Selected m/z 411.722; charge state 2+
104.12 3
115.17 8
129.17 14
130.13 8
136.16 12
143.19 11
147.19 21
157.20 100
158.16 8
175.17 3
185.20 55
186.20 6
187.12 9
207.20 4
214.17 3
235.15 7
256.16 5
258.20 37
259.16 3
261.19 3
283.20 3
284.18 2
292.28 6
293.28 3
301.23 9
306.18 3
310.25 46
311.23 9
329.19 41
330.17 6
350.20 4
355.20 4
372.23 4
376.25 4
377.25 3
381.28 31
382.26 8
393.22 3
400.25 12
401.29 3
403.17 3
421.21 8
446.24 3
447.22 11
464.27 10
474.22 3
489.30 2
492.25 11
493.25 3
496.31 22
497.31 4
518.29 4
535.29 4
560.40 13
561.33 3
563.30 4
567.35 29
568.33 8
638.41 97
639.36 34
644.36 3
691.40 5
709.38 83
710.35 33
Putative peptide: LAAADAYK (prob. 99%)
Mods: none
Explained intensity: 67%
Bond coverage: 7 of 7
From protein: Propanoyl-CoA C-acyltransferase (Nmar_1631, A9A649)
Species: Nitrosopumilus maritimus
Ions assigned:
mz,ion
129.17,y1-H2O
136.16,imm. Y
147.19,y1
157.20,a2
185.20,b2
256.16,b3
292.28,y2-H2O
310.25,y2
381.28,y3
382.26,y3 iso1
496.31,y4
497.31,y4 iso1
567.35,y5
568.33,y5 iso1
638.41,y6
639.36,y6 iso1
691.40,y7-H2O
709.38,y7
710.35,y7 iso1

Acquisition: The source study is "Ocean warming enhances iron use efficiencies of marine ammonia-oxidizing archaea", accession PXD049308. The sample comes from Nitrosopumilus maritimus SCM1. The study asks how growth temperature and iron availability interact to shape iron requirements and iron use efficiency in the marine ammonia-oxidizing archaeon Nitrosopumilus maritimus SCM1. Cultures were grown at 23, 27 and 32 °C under low-iron (250 nM) and high-iron (1.25 µM) conditions, and whole-cell proteomes were compared. Sample conditions: strain: SCM1; material: whole cells; medium: trace metal clean medium with 1 mM ammonia. Proteolysis: trypsin. The mass spectrometer used for acquisition was Orbitrap Fusion. Low-resolution MS/MS; allow 0.5 m/z on fragment masses.